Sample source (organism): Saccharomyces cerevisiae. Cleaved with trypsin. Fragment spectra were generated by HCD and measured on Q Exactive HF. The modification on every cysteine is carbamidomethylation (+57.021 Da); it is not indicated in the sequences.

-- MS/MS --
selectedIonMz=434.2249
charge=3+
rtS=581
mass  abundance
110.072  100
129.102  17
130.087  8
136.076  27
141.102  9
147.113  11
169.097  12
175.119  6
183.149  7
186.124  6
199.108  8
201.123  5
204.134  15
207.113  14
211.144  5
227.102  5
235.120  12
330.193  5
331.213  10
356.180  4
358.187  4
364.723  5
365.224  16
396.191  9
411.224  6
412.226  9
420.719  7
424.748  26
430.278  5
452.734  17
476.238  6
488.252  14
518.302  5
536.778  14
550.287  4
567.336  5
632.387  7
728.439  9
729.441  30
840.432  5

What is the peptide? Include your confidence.
LDPALGGGSSDRR - 99%

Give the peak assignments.
452.73: y9++
536.78: y11++
488.25: y10++
396.19: y8++
175.12: y1
201.12: a2
358.19: y11+++